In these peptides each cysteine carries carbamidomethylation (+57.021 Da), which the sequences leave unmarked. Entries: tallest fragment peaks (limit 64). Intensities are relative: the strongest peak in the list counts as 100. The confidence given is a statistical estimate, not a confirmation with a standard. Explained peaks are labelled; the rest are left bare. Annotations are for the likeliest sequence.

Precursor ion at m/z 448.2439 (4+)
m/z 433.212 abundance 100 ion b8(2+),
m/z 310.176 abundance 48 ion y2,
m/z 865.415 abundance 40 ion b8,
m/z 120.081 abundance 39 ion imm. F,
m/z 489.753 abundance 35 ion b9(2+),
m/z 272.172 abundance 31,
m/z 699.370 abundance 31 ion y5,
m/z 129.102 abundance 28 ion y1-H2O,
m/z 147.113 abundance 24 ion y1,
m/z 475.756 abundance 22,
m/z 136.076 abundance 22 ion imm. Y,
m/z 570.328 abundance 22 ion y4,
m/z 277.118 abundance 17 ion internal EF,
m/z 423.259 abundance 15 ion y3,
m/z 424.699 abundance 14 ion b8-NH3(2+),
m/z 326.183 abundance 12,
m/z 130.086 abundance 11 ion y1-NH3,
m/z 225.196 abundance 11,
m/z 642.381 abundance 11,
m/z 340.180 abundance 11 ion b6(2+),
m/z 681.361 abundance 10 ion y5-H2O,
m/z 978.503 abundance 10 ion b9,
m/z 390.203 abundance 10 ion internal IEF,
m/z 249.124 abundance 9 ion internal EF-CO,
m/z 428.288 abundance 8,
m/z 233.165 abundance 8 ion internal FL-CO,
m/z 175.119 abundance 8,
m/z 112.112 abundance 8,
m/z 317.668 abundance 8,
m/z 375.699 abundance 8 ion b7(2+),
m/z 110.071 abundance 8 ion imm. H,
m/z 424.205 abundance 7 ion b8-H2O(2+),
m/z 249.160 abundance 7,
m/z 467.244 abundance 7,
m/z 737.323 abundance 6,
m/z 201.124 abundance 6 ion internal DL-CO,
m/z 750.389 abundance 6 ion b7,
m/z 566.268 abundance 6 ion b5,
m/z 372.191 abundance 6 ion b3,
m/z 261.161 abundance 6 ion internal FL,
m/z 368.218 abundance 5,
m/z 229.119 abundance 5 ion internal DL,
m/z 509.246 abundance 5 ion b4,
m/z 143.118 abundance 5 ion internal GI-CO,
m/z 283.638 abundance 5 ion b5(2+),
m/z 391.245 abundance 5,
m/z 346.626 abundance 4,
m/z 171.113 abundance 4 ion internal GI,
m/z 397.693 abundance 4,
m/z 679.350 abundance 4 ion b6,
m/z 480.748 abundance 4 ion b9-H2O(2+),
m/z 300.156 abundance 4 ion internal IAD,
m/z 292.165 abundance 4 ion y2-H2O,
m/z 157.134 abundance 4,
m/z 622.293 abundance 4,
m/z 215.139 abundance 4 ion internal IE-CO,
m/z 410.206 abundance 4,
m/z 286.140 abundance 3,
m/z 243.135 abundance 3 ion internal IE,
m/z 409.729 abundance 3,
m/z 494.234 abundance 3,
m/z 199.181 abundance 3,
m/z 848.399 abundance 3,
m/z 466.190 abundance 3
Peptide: KDQHGIADLIEFLYK
Estimated probability: 0.99
Mods: none
Calculated monoisotopic mass: 1788.9410 Da
Precursor mass error: +3.0 ppm
Intensity explained: 76%
Bonds covered: 12 of 14
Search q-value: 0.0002
Precursor neutral mass: 1788.946 Da
Stretches of unproven order: K1-Q3

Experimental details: For digestion, trypsin was used. Instrument: Orbitrap Exploris 480, HCD.